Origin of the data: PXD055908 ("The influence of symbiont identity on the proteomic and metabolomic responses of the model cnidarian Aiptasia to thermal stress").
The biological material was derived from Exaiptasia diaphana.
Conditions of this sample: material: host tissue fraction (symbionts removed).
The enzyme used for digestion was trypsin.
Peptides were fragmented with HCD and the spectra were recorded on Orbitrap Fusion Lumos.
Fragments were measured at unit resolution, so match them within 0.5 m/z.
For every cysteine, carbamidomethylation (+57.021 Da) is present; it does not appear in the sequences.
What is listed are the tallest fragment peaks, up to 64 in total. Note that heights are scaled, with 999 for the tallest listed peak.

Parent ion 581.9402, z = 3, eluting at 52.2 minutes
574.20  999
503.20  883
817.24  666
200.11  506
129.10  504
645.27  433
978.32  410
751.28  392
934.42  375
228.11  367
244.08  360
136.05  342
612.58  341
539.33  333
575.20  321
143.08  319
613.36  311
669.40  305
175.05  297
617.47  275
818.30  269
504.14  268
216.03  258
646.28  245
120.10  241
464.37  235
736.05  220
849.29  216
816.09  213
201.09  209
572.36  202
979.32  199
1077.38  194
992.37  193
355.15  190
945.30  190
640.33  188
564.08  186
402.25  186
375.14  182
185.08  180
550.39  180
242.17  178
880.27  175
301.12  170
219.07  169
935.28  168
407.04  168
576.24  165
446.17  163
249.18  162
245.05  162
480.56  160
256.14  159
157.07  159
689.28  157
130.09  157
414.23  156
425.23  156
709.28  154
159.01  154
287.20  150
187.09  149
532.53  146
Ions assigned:
- 175.05: y_1 +R
- 402.25: y_3 +KV
- 574.20: y_5 +GD
- 689.28: y_6 +D
- 849.29: y_7 +C
- 425.23: y_7^2
- 978.32: y_8 +E
- 1077.38: y_9 +V
- 539.33: y_9^2
- 612.58: y_10^2 +F
- 669.40: y_11^2 +L
- 751.28: y_12^2 +Y
- 244.08: b_2 +NE
- 407.04: b_3 +Y
- 736.05: b_12^2
- 157.07: y_1-H2O
- 256.14: y_2-H2O
- 216.03: a_2
- 120.10: imm(F)
- 136.05: imm(Y)
- 575.20: y_5 M+1
- 979.32: y_8 M+1
Possible sequences:
1) NEYLFVECDGDKVR - 99%
Modified residues: only the fixed ones; Organism: Exaiptasia diaphana; Precursor neutral mass: 1742.799 Da